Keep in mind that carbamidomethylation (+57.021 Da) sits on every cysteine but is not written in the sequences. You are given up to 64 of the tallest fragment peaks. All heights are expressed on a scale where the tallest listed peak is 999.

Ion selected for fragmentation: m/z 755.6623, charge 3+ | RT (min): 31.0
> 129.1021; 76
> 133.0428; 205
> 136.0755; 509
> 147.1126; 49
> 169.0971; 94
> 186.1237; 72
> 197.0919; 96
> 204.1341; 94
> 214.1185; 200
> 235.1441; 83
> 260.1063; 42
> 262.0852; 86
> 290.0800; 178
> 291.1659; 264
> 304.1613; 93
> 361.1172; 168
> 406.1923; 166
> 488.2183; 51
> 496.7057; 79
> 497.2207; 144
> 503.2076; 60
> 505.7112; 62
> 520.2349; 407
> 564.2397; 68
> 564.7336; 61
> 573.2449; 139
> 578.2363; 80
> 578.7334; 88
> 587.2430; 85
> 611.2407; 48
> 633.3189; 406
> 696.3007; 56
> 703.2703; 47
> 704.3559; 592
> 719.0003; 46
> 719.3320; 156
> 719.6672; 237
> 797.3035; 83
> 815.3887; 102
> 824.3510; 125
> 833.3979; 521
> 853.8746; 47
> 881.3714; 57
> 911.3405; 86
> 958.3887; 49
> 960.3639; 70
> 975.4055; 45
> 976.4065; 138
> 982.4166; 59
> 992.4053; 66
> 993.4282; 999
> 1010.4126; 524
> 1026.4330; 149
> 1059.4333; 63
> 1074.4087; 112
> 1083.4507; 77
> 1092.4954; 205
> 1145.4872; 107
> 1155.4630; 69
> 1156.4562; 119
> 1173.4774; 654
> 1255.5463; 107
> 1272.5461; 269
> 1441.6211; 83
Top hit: VNTEDHQGEYVCEALNDSGK (99%)
PTMs: only the fixed ones
Chemical formula: C92H141N27O38S
Share of listed intensity explained: 83%
Bond coverage: 16 of 19
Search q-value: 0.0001
Source protein: Titin (TTN, Q8WZ42)
Position in protein: 4349-4368
Residues the ladder does not order: T3-D5, H6-Q7
Annotation:
| m/z | ion |
|---|---|
| 129.1021 | y1-H2O+ |
| 133.0428 | imm(C(cam)) |
| 136.0755 | imm(Y) |
| 147.1126 | y1+ |
| 186.1237 | a2+ |
| 197.0919 | b2-NH3+ |
| 204.1341 | y2+ |
| 214.1185 | b2+ |
| 260.1063 | int(VC) |
| 262.0852 | int(CE-CO) |
| 290.0800 | int(CE) |
| 291.1659 | y3+ |
| 361.1172 | int(CEA) |
| 406.1923 | y4+ |
| 496.7057 | b9-H2O++ |
| 497.2207 | y9++ |
| 503.2076 | y5-NH3+ |
| 505.7112 | b9++ |
| 520.2349 | y5+ |
| 578.2363 | b10-H2O++ |
| 578.7334 | b10-NH3++ |
| 587.2430 | b10++ |
| 633.3189 | y6+ |
| 704.3559 | y7+ |
| 815.3887 | y8-H2O+ |
| 824.3510 | b7+ |
| 833.3979 | y8+ |
| 853.8746 | y15++ |
| 881.3714 | b8+ |
| 976.4065 | y9-NH3+ |
| 982.4166 | a9+ |
| 992.4053 | b9-H2O+ |
| 993.4282 | y9+ |
| 1010.4126 | b9+ |
| 1026.4330 | y18++ |
| 1083.4507 | y19++ |
| 1092.4954 | y10+ |
| 1145.4872 | a10+ |
| 1155.4630 | b10-H2O+ |
| 1156.4562 | b10-NH3+ |
| 1173.4774 | b10+ |
| 1272.5461 | b11+ |
| 1441.6211 | y13+ |

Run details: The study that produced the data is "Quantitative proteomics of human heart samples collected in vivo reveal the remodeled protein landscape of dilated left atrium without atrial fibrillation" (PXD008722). The analysed material came from Homo sapiens. The sample: material: right atrium biopsy; clinical group: mitral valve regurgitation; fraction: 12. Cleavage enzyme: trypsin. Instrument and fragmentation method: Q Exactive, HCD.